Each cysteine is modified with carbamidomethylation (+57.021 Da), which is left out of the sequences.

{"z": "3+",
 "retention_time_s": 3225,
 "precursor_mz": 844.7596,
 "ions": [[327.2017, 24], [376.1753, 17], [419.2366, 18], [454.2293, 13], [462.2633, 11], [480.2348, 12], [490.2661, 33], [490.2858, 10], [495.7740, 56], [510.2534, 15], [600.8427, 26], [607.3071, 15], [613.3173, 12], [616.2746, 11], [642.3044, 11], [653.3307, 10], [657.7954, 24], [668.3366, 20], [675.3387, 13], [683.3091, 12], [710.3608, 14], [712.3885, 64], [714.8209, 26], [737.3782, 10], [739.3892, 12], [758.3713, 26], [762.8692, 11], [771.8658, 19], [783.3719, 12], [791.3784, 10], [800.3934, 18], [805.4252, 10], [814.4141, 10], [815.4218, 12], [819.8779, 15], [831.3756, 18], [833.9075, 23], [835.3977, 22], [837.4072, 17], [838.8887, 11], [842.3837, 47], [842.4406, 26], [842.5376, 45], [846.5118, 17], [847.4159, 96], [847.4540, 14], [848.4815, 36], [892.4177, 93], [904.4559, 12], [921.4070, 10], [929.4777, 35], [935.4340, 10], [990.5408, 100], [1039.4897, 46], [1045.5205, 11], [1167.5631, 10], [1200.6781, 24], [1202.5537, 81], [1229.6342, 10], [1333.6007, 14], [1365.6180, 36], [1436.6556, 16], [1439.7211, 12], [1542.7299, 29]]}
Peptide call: DKTPPPSSSSSSSSPIPVVTNFWK
Estimated confidence: 0.60
Other possibilities: anything else, probability 0.40
Observed mass: 2531.257 Da
Fragment assignments: 990.5408 [y8], 495.7740 [y8^2], 1200.6781 [y10], 600.8427 [y10^2], 1542.7299 [b16], 771.8658 [b16^2], 657.7954 [b14-H2O^2], 762.8692 [b16-H2O^2]

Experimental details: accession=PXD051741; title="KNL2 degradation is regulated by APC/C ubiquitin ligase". The specimen is from Arabidopsis thaliana. Recorded for this sample: extract: IgG bead affinity purification, in-gel tryptic digest. For digestion, trypsin was used. Data acquired on maXis.